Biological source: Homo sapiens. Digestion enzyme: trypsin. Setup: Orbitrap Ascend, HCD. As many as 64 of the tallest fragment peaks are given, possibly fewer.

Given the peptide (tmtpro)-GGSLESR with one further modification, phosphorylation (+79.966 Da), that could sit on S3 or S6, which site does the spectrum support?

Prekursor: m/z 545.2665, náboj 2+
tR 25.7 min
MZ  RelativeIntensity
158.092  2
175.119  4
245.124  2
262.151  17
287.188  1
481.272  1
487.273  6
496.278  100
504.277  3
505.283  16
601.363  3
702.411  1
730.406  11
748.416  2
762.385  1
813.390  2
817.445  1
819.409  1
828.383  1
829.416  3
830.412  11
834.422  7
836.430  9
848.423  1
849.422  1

Site = S3; peptide = (tmtpro)-GGS(ph)LESR. Judged by y2 at 262.151, y4 at 504.277 and b5 at 828.383, the fit is to S3 and not to S6.

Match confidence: confident
Peak annotations: 158.092 = y1-NH3; 175.119 = y1; 245.124 = y2-NH3; 262.151 = y2; 496.278 = parent-H3PO4++; 504.277 = y4; 601.363 = b4-H3PO4; 730.406 = b5-H3PO4; 817.445 = b6-H3PO4; 828.383 = b5